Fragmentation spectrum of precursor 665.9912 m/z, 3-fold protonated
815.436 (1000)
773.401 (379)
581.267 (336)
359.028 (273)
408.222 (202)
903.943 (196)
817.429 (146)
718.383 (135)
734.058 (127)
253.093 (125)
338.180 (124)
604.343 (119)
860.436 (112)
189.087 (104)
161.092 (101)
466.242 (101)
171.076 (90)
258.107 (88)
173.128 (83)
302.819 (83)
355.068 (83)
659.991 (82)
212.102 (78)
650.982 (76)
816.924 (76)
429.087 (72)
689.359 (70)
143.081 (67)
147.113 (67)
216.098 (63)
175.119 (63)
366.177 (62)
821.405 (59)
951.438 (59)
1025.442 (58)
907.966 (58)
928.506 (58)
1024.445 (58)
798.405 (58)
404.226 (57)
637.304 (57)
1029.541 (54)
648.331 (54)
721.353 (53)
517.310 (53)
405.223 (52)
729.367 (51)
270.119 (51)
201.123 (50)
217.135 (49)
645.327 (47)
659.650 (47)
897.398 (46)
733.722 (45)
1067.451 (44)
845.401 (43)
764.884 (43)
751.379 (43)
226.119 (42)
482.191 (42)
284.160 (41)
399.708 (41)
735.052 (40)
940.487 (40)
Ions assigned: 147.113 [y1 +K], 721.353 [y6], 951.438 [y8 +TE], 201.123 [b2 +TV], 408.222 [b5-H2O], 173.128 [a2], 659.991 [precursor-H2O+++]
Top hit: TVPGASTTSTAATETMENVK 0.60
Precursor neutral mass: 1994.952 Da

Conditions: This one is from Mus musculus. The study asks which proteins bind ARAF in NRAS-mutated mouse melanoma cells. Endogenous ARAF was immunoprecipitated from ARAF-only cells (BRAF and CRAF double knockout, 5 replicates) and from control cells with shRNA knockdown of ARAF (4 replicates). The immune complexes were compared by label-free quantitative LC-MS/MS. Cleaved with trypsin. These are HCD spectra acquired on Q Exactive HF-X.